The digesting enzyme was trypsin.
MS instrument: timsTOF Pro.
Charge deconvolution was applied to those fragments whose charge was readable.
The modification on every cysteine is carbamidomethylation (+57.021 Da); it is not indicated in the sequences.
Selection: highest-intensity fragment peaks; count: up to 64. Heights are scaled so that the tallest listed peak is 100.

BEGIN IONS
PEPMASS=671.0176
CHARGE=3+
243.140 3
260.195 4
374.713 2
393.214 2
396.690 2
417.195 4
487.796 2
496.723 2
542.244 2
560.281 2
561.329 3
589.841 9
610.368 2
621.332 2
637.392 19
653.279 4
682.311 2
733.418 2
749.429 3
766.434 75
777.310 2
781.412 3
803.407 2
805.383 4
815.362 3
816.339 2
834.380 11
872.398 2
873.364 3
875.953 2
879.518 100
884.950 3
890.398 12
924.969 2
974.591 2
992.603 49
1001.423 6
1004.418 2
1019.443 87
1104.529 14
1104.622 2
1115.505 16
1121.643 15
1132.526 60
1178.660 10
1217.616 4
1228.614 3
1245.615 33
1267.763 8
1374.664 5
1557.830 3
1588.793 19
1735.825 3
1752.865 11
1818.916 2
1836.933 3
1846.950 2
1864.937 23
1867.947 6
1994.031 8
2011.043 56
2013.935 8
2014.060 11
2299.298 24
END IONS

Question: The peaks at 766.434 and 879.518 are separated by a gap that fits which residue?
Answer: gap=113.084; residue=leucine or isoleucine (L/I); residue mass=113.084

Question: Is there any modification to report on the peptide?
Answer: Yes. Modification list: hydroxyisobutyrylation on K13.

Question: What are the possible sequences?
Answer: KNPDSQYGELIEK(+86.04)YIK
Reliability: 90%

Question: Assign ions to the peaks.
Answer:
y_2 260.20
y_4 637.39
y_5 766.43
y_6 879.52
y_7 992.60
y_8 1121.64
y_8++ 561.33
y_9 1178.66
y_9++ 589.84
y_14++ 884.95
b_7++ 417.20
b_8 890.40
b_9 1019.44
b_10 1132.53
b_11 1245.62
b_12 1374.66
b_13 1588.79
b_15 1864.94
y_5-H2O++ 374.71
y_7-H2O 974.59
y_7-H2O++ 487.80
y_8-NH3 1104.62
y_14-H2O++ 875.95
b_6-NH3 653.28
b_7-H2O 815.36
b_7-NH3 816.34
b_8-H2O 872.40
b_8-NH3 873.36
b_9-H2O 1001.42
b_10-NH3 1115.51
b_15-H2O 1846.95
a_10 1104.53
a_11 1217.62
a_15 1836.93
precursor 2011.04

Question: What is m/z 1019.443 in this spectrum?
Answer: That peak, m/z 1019.443, is b_9: the first 9 residues (KNPDSQYGE), charge 1+.